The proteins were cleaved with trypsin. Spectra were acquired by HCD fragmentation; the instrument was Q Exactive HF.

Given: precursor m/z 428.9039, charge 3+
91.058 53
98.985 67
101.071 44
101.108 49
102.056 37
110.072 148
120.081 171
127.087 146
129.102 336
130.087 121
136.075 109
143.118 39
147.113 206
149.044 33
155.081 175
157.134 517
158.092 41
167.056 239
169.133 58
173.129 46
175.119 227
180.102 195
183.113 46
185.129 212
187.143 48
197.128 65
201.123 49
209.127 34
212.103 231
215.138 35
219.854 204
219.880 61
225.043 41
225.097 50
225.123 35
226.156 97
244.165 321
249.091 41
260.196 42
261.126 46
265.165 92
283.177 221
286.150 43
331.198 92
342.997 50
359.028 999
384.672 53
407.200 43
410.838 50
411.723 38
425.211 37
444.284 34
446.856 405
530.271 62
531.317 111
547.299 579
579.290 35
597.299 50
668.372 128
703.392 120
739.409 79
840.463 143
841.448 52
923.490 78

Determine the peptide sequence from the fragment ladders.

Neutral mass 1283.690 Da (precursor m/z 428.9039, 3+).

From a start of water plus a proton (19.018), the y ions read from the C-terminal end:
y1 147.113: +128.095 = K
y2 244.165: +97.052 = P
y3 331.198: +87.033 = S
y4 444.284: +113.086 = L/I
y5 531.317: +87.033 = S
y6 668.372: +137.055 = H
y7 739.409: +71.037 = A
y8 840.463: +101.054 = T
Remainder from the last y ion to MH+: 444.23 = residues not identified by this step

That gives [444.23]TAHSLSPK; these steps do not settle the rest. L stands for leucine or isoleucine, which have the same mass.

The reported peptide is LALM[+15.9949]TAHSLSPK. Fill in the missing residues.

444.23 Da is LALM[+15.9949], whose residues add up to 444.241.
Total: 1283.691 Da calculated, 1283.690 Da from the precursor.

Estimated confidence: very strong, 99%
Fragment ions: 147.11 = y1, 244.17 = y2, 331.20 = y3, 444.28 = y4, 531.32 = y5, 668.37 = y6, 739.41 = y7, 840.46 = y8, 185.13 = b2, 129.10 = y1-H2O, 130.09 = y1-NH3, 226.16 = y2-H2O, 411.72 = y8-H2O^2, 923.49 = y9-CH4SO, 157.13 = a2, 101.11 = imm(K), 110.07 = imm(H)